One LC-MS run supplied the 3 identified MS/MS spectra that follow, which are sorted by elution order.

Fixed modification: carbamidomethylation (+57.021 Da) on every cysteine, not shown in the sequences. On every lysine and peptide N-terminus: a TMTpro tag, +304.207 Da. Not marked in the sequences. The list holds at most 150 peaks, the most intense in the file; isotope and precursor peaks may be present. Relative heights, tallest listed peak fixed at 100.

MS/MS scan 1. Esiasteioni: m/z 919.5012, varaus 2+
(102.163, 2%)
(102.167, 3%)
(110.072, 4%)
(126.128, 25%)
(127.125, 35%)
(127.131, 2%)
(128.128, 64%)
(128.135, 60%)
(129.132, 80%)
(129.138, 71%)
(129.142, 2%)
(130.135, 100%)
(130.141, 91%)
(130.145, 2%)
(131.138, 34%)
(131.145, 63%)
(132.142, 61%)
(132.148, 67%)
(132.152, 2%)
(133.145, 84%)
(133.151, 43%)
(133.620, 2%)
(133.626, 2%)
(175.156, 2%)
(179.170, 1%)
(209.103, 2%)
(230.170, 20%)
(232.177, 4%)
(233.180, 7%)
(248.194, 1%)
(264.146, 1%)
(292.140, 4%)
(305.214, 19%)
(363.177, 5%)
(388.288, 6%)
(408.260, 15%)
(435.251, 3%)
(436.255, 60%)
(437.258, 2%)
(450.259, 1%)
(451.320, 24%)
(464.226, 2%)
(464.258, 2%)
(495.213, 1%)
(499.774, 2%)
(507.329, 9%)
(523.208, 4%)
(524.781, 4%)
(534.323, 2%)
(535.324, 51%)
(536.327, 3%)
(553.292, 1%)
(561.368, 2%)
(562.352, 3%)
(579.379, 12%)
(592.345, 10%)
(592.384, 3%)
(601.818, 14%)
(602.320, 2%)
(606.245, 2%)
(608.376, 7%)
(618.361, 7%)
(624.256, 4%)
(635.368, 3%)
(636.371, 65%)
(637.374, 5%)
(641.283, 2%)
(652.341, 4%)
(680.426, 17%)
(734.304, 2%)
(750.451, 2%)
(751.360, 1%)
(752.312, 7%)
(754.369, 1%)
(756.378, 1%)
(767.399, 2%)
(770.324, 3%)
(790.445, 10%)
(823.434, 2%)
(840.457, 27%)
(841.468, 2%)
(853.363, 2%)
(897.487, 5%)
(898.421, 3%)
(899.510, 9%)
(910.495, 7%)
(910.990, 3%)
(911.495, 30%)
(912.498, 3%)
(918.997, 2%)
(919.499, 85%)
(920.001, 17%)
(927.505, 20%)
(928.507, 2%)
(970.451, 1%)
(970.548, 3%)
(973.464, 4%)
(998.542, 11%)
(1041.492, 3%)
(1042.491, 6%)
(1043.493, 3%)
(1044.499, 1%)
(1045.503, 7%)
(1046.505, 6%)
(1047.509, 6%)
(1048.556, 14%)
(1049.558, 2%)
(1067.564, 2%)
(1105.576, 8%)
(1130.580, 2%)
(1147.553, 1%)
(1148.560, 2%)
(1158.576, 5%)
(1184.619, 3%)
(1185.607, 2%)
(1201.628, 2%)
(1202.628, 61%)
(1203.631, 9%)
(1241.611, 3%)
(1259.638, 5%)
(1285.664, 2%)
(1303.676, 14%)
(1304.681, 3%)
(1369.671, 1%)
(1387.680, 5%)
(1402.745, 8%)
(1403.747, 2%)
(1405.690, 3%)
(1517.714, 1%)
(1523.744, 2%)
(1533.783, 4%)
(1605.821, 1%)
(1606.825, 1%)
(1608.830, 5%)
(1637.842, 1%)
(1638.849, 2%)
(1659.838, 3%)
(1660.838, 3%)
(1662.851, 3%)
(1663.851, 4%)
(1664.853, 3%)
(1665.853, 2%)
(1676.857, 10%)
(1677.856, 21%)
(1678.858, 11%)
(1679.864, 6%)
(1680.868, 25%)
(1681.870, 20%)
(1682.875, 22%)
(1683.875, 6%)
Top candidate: MVTPGHACTQK (99%)
Intensity explained: 83% | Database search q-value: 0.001 | Specificity: one end was not made by the enzyme
Identified fragments: 130.135 [tag reporter]; 130.141 [tag reporter]; 919.499 [prec(2+)]; 133.145 [tag reporter]; 129.132 [tag reporter]; 129.138 [tag reporter]; 132.148 [tag reporter]; 636.371 [b3]; 128.128 [tag reporter]; 131.145 [tag reporter]; 132.142 [tag reporter]; 1202.628 [y8]; 436.255 [b1]; 128.135 [tag reporter]; 535.324 [b2]; 133.151 [tag reporter]; 127.125 [tag reporter]; 131.138 [tag reporter]; 911.495 [y5]; 840.457 [y4]; 126.128 [tag reporter]; 451.320 [y1]; 927.505 [b6]; 305.214 [cleaved tag]; 920.001 [prec(2+) iso1]; 680.426 [y3]; 408.260 [a1]; 601.818 [y8(2+)]; 1303.676 [y9]; 1048.556 [y6]; 579.379 [y2]; 998.542 [b7]; 790.445 [b5]; 899.510 [a6]; 1203.631 [y8 iso1]; 507.329 [a2]; 1105.576 [y7]; 1402.745 [y10]; 608.376 [a3]; 618.361 [b3-H2O]; 910.495 [prec-H2O(2+)]; 1158.576 [b8]; 363.177 [internal-PGHA]; 1387.680 [b10]; 637.374 [b3 iso1]; 110.072 [imm H]; 523.208 [internal-PGHAC]; 652.341 [y9(2+)]; 624.256 [internal-PGHACT]; 524.781 [y6(2+)]; 292.140 [internal-PGH]; 562.352 [y2-NH3]; 1184.619 [y8-H2O]; 910.990 [prec-H2O(2+) iso1]; 912.498 [y5 iso1]; 1241.611 [b9-H2O]; 536.327 [b2 iso1]; 970.548 [a7]; 1304.681 [y9 iso1]; 1130.580 [a8]; 841.468 [y4 iso1]; 130.145 [tag reporter]; 928.507 [b6 iso1]; 127.131 [tag reporter]; 437.258 [b1 iso1]; 1185.607 [y8-NH3]; 464.258 [b6(2+)]; 1049.558 [y6 iso1]; 1285.664 [y9-H2O]; 602.320 [y8(2+) iso1]; 129.142 [tag reporter]; 561.368 [y2-H2O]; 823.434 [y4-NH3]; 499.774 [b7(2+)]; 1403.747 [y10 iso1]; 132.152 [tag reporter]; 209.103 [internal-HA]; 553.292 [y7(2+)]; 1369.671 [b10-H2O]

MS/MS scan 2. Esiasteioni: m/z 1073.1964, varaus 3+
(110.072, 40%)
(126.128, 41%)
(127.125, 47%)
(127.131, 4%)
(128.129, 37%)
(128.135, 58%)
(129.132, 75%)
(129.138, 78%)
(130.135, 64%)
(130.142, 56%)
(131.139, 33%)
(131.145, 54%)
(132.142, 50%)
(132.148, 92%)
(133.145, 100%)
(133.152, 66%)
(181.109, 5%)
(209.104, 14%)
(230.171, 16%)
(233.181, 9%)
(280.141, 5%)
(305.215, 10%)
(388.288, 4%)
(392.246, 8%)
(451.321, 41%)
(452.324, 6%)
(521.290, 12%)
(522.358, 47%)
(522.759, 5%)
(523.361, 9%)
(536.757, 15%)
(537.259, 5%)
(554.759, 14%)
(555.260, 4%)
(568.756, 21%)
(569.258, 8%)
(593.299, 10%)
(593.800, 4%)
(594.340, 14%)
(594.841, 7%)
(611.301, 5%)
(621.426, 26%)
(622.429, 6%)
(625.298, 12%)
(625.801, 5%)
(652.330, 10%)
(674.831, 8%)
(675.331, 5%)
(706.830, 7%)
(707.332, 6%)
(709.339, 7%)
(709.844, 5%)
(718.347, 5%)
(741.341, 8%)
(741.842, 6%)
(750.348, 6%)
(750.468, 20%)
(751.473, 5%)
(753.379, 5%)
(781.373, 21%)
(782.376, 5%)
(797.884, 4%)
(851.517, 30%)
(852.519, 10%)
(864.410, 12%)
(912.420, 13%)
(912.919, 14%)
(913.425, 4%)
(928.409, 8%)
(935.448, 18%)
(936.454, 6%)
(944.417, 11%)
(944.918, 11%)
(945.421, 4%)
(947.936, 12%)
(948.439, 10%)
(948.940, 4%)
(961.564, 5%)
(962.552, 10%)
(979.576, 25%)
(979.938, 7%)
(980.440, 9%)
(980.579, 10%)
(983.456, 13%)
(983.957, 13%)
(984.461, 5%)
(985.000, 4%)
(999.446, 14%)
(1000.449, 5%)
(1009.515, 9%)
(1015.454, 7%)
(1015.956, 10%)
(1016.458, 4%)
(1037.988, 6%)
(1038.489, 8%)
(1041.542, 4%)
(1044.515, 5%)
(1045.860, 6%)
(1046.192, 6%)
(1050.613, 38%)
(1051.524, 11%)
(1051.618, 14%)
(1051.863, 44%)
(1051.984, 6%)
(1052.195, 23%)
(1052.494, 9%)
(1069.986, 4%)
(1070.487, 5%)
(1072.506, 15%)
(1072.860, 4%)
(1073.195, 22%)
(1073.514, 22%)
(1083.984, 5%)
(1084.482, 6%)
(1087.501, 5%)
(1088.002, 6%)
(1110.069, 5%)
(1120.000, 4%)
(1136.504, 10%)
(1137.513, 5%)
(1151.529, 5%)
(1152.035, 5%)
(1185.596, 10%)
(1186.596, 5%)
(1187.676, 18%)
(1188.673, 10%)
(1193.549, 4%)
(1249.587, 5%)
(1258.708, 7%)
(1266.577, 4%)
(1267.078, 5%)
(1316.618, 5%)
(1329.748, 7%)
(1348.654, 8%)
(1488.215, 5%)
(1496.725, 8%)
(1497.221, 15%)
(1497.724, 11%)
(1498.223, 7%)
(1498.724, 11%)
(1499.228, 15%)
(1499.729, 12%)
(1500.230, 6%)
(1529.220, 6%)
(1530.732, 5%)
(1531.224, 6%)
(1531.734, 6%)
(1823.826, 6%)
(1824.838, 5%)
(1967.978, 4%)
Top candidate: SEMEM(ox)AHLYSLCDAAHAQTEVAK isolated at M+1 (99%)
Intensity explained: 80% | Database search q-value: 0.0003
Identified fragments: 133.145 [tag reporter]; 132.148 [tag reporter]; 129.138 [tag reporter]; 129.132 [tag reporter]; 133.152 [tag reporter]; 130.135 [tag reporter]; 128.135 [tag reporter]; 130.142 [tag reporter]; 131.145 [tag reporter]; 132.142 [tag reporter]; 127.125 [tag reporter]; 522.358 [y2]; 1051.863 [prec-CH4SO(3+) iso1]; 126.128 [tag reporter]; 451.321 [y1]; 110.072 [imm H]; 1050.613 [y7]; 128.129 [tag reporter]; 131.139 [tag reporter]; 851.517 [y5]; 621.426 [y3]; 979.576 [y6]; 1052.195 [prec-CH4SO(3+) iso2]; 1073.195 [prec(3+) iso1]; 1073.514 [b7-CH4SO iso1]; 781.373 [b4]; 568.756 [b7(2+)]; 750.468 [y4]; 935.448 [b6-CH4SO]; 1187.676 [y8]; 1072.506 [b7-CH4SO]; 999.446 [b6]; 594.340 [y8(2+)]; 1051.618 [y7 iso1]; 209.104 [internal-AH]; 521.290 [b2]; 625.298 [b8(2+)]; 864.410 [b5-CH4SO]; 944.918 [b13(2+) iso1]; 944.417 [b13(2+)]; 1051.524 [prec-CH4SO(3+)]; 652.330 [b3]; 305.215 [cleaved tag]; 1136.504 [b7]; 1015.956 [b15(2+) iso1]; 962.552 [y6-NH3]; 1188.673 [y8 iso1]; 980.579 [y6 iso1]; 1185.596 [b8-CH4SO]; 852.519 [y5 iso1]; 980.440 [b14(2+) iso1]; 523.361 [y2 iso1]; 741.341 [b10-H2O(2+)]; 392.246 [b1]; 1348.654 [y21(2+)]; 928.409 [b5]; 569.258 [b7(2+) iso1]; 706.830 [b9(2+)]; 1329.748 [y10]; 1015.454 [b15(2+)]; 979.938 [b14(2+)]; 594.841 [y8(2+) iso1]; 1258.708 [y9]; 452.324 [y1 iso1]; 707.332 [b9(2+) iso1]; 936.454 [b6-CH4SO iso1]; 1084.482 [b16(2+) iso1]; 750.348 [b10(2+)]; 1823.826 [b13-CH4SO]; 622.429 [y3 iso1]; 741.842 [b10-H2O(2+) iso1]; 1000.449 [b6 iso1]; 1186.596 [b8-CH4SO iso1]; 961.564 [y6-H2O]; 1137.513 [b7 iso1]; 753.379 [a4]; 1824.838 [b13-CH4SO iso1]; 782.376 [b4 iso1]; 751.473 [y4 iso1]; 1083.984 [b16(2+)]; 1249.587 [b8]; 181.109 [internal-AH-CO]; 280.141 [internal-AAH]; 625.801 [b8(2+) iso1]; 1072.860 [prec(3+)]; 1967.978 [y15]; 1016.458 [b15(2+) iso2]; 127.131 [tag reporter]; 945.421 [b13(2+) iso2]; 797.884 [b11-H2O(2+)]

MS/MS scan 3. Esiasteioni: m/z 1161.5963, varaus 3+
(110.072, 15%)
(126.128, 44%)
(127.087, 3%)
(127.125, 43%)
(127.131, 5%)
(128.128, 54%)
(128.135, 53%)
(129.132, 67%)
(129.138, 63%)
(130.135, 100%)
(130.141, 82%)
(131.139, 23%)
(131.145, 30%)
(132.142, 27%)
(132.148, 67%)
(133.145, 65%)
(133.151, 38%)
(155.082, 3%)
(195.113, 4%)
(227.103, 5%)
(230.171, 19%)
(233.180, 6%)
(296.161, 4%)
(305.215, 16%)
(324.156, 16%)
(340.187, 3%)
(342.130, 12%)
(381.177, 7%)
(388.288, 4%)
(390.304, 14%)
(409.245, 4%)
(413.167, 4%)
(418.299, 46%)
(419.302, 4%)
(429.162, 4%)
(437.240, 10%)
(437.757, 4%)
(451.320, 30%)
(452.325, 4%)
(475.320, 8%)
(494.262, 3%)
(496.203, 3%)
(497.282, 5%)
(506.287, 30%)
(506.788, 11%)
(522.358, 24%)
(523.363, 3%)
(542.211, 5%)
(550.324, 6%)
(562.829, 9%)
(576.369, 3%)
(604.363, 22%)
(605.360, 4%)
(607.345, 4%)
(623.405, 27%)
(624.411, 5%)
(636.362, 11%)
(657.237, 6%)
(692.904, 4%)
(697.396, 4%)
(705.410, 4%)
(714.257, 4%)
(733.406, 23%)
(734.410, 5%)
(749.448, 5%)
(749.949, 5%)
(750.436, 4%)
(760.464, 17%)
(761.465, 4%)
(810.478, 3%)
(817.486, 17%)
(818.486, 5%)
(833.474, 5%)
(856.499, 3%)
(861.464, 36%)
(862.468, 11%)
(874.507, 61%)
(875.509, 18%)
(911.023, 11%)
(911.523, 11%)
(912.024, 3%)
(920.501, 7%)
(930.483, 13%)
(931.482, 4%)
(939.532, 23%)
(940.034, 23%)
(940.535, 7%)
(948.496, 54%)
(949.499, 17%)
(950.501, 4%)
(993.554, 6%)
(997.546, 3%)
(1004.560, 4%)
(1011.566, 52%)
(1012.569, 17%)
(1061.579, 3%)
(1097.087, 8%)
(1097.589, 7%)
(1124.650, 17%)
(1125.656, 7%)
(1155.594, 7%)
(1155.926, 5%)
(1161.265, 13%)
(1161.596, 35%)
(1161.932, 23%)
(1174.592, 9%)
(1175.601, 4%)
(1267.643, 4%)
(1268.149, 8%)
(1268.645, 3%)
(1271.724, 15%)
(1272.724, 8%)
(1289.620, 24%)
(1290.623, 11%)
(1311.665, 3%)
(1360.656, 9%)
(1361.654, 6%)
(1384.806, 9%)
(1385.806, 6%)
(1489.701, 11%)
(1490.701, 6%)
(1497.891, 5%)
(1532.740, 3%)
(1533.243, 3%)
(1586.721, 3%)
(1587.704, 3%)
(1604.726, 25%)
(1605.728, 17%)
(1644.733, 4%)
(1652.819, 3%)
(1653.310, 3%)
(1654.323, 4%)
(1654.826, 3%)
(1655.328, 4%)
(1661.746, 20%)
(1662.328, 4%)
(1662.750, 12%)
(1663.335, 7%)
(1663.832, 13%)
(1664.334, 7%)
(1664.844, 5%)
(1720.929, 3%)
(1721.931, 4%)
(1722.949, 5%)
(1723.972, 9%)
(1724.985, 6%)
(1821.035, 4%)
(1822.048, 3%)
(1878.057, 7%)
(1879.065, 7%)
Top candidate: IGEEQSPEDAEDGPPELLFIHGGHTAK isolated at M+1 (99%)
Intensity explained: 94% | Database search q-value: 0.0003
Identified fragments: 130.135 [tag reporter]; 130.141 [tag reporter]; 132.148 [tag reporter]; 129.132 [tag reporter]; 133.145 [tag reporter]; 129.138 [tag reporter]; 874.507 [y6]; 948.496 [b6]; 128.128 [tag reporter]; 128.135 [tag reporter]; 1011.566 [y7]; 418.299 [b1]; 126.128 [tag reporter]; 127.125 [tag reporter]; 133.151 [tag reporter]; 861.464 [b5]; 1161.596 [prec(3+) iso1]; 451.320 [y1]; 506.287 [y7(2+)]; 131.145 [tag reporter]; 623.405 [y3]; 132.142 [tag reporter]; 1604.726 [b12]; 1289.620 [b9]; 522.358 [y2]; 131.139 [tag reporter]; 733.406 [b4]; 939.532 [y15(2+)]; 1161.932 [prec(3+) iso2]; 940.034 [y15(2+) iso1]; 604.363 [b3]; 1661.746 [b13]; 875.509 [y6 iso1]; 1012.569 [y7 iso1]; 817.486 [y5]; 1605.728 [b12 iso1]; 949.499 [b6 iso1]; 760.464 [y4]; 1124.650 [y8]; 324.156 [internal-PPE]; 305.215 [cleaved tag]; 1271.724 [y9]; 110.072 [imm H]; 390.304 [a1]; 930.483 [b6-H2O]; 1161.265 [prec(3+)]; 342.130 [internal-PED]; 1662.750 [b13 iso1]; 911.023 [y14(2+)]; 911.523 [y14(2+) iso1]; 1290.623 [b9 iso1]; 506.788 [y7(2+) iso1]; 862.468 [b5 iso1]; 1489.701 [b11]; 636.362 [y9(2+)]; 437.240 [internal-PPEL]; 562.829 [y8(2+)]; 1174.592 [b8]; 1723.972 [y13]; 1360.656 [b10]; 1384.806 [y10]; 475.320 [b2]; 1272.724 [y9 iso1]; 1268.149 [y21(2+) iso1]; 1097.087 [y18(2+)]; 920.501 [a6]; 1125.656 [y8 iso1]; 1155.594 [prec-NH3(3+)]; 1879.065 [y15 iso1]; 1097.589 [y18(2+) iso1]; 1878.057 [y15]; 940.535 [y15(2+) iso2]; 381.177 [internal-GPPE]; 657.237 [internal-PEDAED]; 1490.701 [b11 iso1]; 1385.806 [y10 iso1]; 1724.985 [y13 iso1]; 1361.654 [b10 iso1]; 550.324 [internal-PPELL]; 993.554 [y7-H2O]; 497.282 [y7-H2O(2+)]; 1155.926 [prec-NH3(3+) iso1]; 127.131 [tag reporter]; 1497.891 [y11]; 227.103 [internal-PE]; 818.486 [y5 iso1]; 749.448 [y11(2+)]; 833.474 [a5]; 624.411 [y3 iso1]; 749.949 [y11(2+) iso1]; 734.410 [b4 iso1]; 542.211 [internal-PEDAE]; 761.465 [y4 iso1]; 419.302 [b1 iso1]; 931.482 [b6-H2O iso1]; 437.757 [y6(2+)]; 413.167 [internal-PEDA]; 1175.601 [b8 iso1]; 452.325 [y1 iso1]; 1821.035 [y14]; 697.396 [internal-PPELLF]; 692.904 [y10(2+)]; 950.501 [b6 iso2]; 195.113 [internal-PP]; 705.410 [a4]; 1267.643 [y21(2+)]; 1644.733 [b13-NH3]; 429.162 [internal-SPED]; 409.245 [y5(2+)]; 523.363 [y2 iso1]; 576.369 [a3]; 1268.645 [y21(2+) iso2]; 155.082 [internal-GP]; 340.187 [internal-PEL]; 912.024 [y14(2+) iso2]; 127.087 [internal-GP-CO]; 1533.243 [y26(2+) iso1]; 856.499 [y6-H2O]; 1586.721 [b12-H2O]; 1822.048 [y14 iso1]; 1532.740 [y26(2+)]; 1587.704 [b12-NH3]

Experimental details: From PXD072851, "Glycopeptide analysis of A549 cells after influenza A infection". The sample: organism: Homo sapiens; influenza A virus; strain: A549; material: cells; fraction: F13. Proteolysis: trypsin. The method of fragmentation was HCD.